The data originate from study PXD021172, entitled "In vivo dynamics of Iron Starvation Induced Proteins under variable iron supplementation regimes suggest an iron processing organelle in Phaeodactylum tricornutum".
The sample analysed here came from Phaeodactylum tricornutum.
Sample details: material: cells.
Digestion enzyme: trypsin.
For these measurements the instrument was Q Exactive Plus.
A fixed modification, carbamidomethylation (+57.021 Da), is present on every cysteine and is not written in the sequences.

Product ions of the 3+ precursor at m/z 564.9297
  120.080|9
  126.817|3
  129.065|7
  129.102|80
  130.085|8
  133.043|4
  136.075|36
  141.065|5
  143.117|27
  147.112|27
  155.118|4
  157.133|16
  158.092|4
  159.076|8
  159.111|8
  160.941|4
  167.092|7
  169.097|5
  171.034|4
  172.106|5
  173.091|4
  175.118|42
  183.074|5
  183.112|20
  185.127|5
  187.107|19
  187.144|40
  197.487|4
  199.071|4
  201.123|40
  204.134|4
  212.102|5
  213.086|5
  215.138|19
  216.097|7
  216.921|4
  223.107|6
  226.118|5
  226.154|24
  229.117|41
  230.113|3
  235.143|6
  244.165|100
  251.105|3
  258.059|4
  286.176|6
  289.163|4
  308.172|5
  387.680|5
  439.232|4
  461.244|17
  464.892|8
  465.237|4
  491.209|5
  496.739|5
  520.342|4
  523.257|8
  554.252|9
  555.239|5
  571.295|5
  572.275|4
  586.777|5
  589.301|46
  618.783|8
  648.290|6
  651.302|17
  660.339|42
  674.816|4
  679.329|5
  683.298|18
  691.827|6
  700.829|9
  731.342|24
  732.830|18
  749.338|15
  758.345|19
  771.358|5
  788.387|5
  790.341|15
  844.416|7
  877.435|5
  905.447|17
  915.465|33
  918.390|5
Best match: IDVEEDRDM(+15.99)TGATPK - 99%
Mods: oxidation on M9 | Elemental formula: C68H113N19O29S | Calculated mass: 1691.7672 Da | Matched intensity: 40% | Bond coverage: 8 of 14 | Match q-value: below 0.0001 | Taxon: Phaeodactylum tricornutum | Precursor neutral mass: 1691.767 Da
Fragment assignments: [(244.165, "y2"), (129.102, "y1-H2O"), (229.117, "b2"), (201.123, "a2"), (147.112, "y1"), (226.154, "y2-H2O"), (758.345, "y14-CH4SO^2"), (683.298, "y12^2"), (732.830, "y13^2"), (651.302, "y12-CH4SO^2"), (790.341, "y14^2"), (700.829, "y13-CH4SO^2"), (554.252, "y10^2"), (618.783, "y11^2"), (130.085, "y1-NH3"), (586.777, "y11-CH4SO^2"), (212.102, "int. TGA-H2O"), (496.739, "y9^2"), (230.113, "int. TGA")]